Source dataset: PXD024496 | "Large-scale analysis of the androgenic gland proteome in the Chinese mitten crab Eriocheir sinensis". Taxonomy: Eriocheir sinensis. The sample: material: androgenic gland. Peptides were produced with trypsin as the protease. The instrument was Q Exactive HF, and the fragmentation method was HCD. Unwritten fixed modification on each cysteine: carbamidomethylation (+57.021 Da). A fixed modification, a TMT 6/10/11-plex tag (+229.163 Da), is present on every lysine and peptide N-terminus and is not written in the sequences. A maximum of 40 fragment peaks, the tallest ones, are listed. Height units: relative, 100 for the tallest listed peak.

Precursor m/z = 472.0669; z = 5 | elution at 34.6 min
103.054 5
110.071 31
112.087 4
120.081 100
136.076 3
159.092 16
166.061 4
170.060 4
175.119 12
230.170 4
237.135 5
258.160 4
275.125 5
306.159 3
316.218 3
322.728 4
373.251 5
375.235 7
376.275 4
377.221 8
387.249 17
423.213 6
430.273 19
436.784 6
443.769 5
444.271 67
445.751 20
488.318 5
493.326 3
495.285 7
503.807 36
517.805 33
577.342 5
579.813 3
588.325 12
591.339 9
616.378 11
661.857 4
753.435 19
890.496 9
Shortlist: {"KGENFFWVHHQLTVR": 0.99}
PTMs: only the fixed ones
Molecular formula: C105[13C]8H168N28[15N]2O25
Monoisotopic mass: 2355.3006 Da
Backbone bonds with an ion: 12 of 14
Order not shown by the fragments: K1-G2, T13-V14
Explained peaks:
* 120.08 = immonium F
* 444.27 = b4 2+
* 517.81 = b5 2+
* 110.07 = immonium H
* 445.75 = y7 2+
* 753.44 = y6
* 387.25 = b3 2+
* 159.09 = immonium W
* 588.33 = y9 2+
* 175.12 = y1
* 616.38 = y5
* 591.34 = b6 2+
* 890.50 = y7
* 377.22 = y6 2+
* 495.29 = y8 2+
* 375.24 = y3
* 423.21 = int(WVH)
* 488.32 = y4
* 237.14 = int(VH)
* 275.13 = int(HH)
* 322.73 = b2 2+
* 230.17 = intact tag
* 661.86 = y10 2+
* 112.09 = immonium R-NH3
* 579.81 = y9-NH3 2+